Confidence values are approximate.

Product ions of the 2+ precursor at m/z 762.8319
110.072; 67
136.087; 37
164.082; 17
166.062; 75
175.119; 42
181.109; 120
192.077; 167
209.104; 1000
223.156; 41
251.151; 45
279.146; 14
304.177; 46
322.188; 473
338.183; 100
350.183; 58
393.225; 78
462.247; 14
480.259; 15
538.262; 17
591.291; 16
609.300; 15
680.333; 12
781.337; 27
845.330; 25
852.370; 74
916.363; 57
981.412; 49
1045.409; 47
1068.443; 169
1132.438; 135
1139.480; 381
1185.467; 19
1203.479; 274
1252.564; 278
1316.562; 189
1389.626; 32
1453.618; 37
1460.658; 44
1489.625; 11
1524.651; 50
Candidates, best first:
#1 AHIASEAC[Carbamidomethyl]M[Oxidation]AEYR [0.99]
PTMs: carbamidomethylation on C8 and oxidation on M9
Theoretical neutral mass: 1523.6497 Da
Bond coverage: 10 of 12
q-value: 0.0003
From protein: Biotin carboxylase (SMACR_09567, A0A8S8ZG96)
Order taken from the database: C8-M9, A10-E11
Labelled peaks: 110.072: immonium H; 175.119: y1; 181.109: a2; 209.104: b2; 223.156: int(HI-CO); 251.151: int(HI); 304.177: b3-H2O; 322.188: b3; 338.183: y2; 393.225: b4; 462.247: b5-H2O; 480.259: b5; 538.262: y4; 591.291: b6-H2O; 609.300: b6; 680.333: b7; 845.330: y6; 852.370: y7-CH4SO; 916.363: y7; 981.412: y8-CH4SO; 1045.409: y8; 1068.443: y9-CH4SO; 1132.438: y9; 1139.480: y10-CH4SO; 1185.467: y10-H2O; 1203.479: y10; 1252.564: y11-CH4SO; 1316.562: y11; 1389.626: y12-CH4SO; 1453.618: y12; 1524.651: precursor

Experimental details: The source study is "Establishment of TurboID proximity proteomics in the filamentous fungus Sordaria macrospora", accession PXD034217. Derived from Sordaria macrospora. Sample conditions: material: mycelium; medium: Sordaria Westergaard's medium with 50 nM biotin and 40 mg/L arginine; time: 4 days growth; treatment: biotin boost 10 µM, 30 min; extract: biotin affinity purification (Strep-Tactin). Digest: trypsin. Data acquired on Q Exactive HF. Fragments with a clear isotope pattern were recalculated as singly charged ions.